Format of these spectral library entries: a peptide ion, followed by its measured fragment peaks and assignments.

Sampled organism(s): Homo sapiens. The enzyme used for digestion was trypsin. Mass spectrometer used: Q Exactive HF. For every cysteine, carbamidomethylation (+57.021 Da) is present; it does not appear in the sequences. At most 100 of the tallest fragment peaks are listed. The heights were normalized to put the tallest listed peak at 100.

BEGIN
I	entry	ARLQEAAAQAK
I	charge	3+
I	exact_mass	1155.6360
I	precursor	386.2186
m/e, I, label
555.263, 100, 
110.071, 91, 
175.119, 73, 
120.081, 66, 
133.043, 59, 
598.331, 51, b5
346.665, 49, 
692.323, 47, 
488.283, 45, y5
469.288, 44, b4
131.118, 39, 
426.680, 37, 
361.183, 35, 
417.246, 35, y4
498.242, 32, 
500.214, 30, 
218.150, 29, y2
211.119, 27, b2-NH3
570.335, 26, a5
195.088, 25, 
129.102, 25, y1-H2O
228.146, 25, b2
358.257, 23, 
280.112, 22, 
852.353, 20, 
559.320, 18, y6
200.103, 18, 
298.097, 17, 
271.140, 17, int AAQ
147.113, 16, y1
329.182, 16, y3-NH3
580.230, 15, 
165.102, 15, 
341.229, 15, b3
115.087, 14, 
116.016, 13, 
255.109, 13, 
143.082, 13, 
169.061, 13, 
117.066, 13, 
418.168, 12, 
242.150, 12, 
581.308, 12, b5-NH3
669.370, 12, b6
158.093, 11, 
290.145, 11, 
197.128, 11, 
154.086, 11, 
208.097, 10, 
167.093, 10, 
441.295, 10, a4
346.208, 10, y3
273.119, 10, 
145.061, 10, 
363.657, 10, 
381.481, 10, 
308.107, 9, 
221.151, 9, 
328.198, 9, y3-H2O
278.135, 8, 
342.177, 8, int AAAQ
249.624, 8, 
225.123, 8, 
281.070, 8, 
642.368, 8, 
141.066, 8, 
172.095, 8, 
112.087, 8, imm(R-NH3)
248.070, 8, 
130.087, 8, y1-NH3
241.081, 8, 
129.066, 7, 
313.235, 7, a3
571.716, 7, 
641.371, 7, a6
287.081, 7, 
263.085, 7, 
417.675, 7, 
270.101, 7, 
130.050, 7, 
518.209, 7, 
253.074, 6, 
270.193, 6, 
256.092, 6, 
183.077, 6, 
381.154, 6, 
452.264, 6, b4-NH3
116.071, 6, 
155.080, 6, 
168.077, 6, 
266.125, 6, 
288.192, 6, 
372.661, 6, 
553.310, 6, 
354.158, 6, 
307.104, 5, 
538.236, 5, 
303.672, 5, 
471.857, 5, 
409.160, 5, 
END
How sure: near certain, 99%

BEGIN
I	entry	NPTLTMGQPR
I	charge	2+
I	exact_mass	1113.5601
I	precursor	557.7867
m/e, I, label
689.340, 100, y6
802.424, 70, y7
110.071, 69, 
903.472, 45, y8
457.252, 41, y4
588.293, 40, y5
129.102, 36, 
157.097, 34, 
175.119, 31, y1
212.103, 26, b2
445.253, 22, 
295.140, 21, b3-H2O
136.076, 18, 
185.092, 17, 
255.145, 17, y2-NH3
187.144, 16, int TL-CO
195.076, 16, b2-NH3
272.172, 16, y2
681.327, 12, 
548.789, 12, 
262.151, 12, 
821.444, 12, 
147.113, 11, 
820.443, 10, 
695.399, 10, 
184.108, 10, a2
322.177, 10, 
348.202, 10, 
120.081, 10, 
279.097, 9, 
223.108, 9, 
681.661, 9, 
171.113, 9, int PT-CO
296.123, 8, b3-NH3
540.763, 8, 
199.108, 8, int PT
346.183, 8, 
215.140, 7, int TL
232.140, 7, 
181.097, 7, int PT-H2O
375.235, 7, 
130.086, 7, 
158.091, 7, y1-NH3
522.279, 7, 
313.150, 6, b3
534.789, 6, 
885.459, 6, y8-H2O
500.764, 6, y9 2+
1116.497, 6, 
254.114, 6, 
251.151, 6, 
489.324, 5, 
112.087, 5, imm(R-NH3)
681.993, 5, 
277.129, 5, 
278.113, 5, 
652.311, 5, 
540.266, 5, 
116.070, 4, 
197.128, 4, int TL-H2O
645.314, 4, 
617.386, 4, 
443.245, 4, 
913.463, 4, 
819.435, 4, 
1000.517, 4, y9
733.427, 4, 
492.250, 4, y9-NH3 2+
223.154, 4, 
671.325, 4, y6-H2O
251.113, 4, 
129.066, 4, 
390.216, 4, 
451.217, 4, 
226.120, 4, int QP
699.316, 4, 
1001.468, 4, 
115.087, 4, 
784.408, 4, y7-H2O
145.061, 4, 
185.165, 4, 
622.292, 4, 
433.207, 4, 
513.264, 4, 
234.087, 4, 
859.434, 3, 
244.166, 3, 
421.715, 3, 
203.067, 3, 
516.260, 3, 
521.264, 3, 
199.180, 3, 
509.248, 3, 
799.395, 3, 
173.128, 3, 
491.762, 3, y9-H2O 2+
742.824, 3, 
167.080, 3, 
294.183, 3, 
548.298, 3, 
END
How sure: near certain, 99%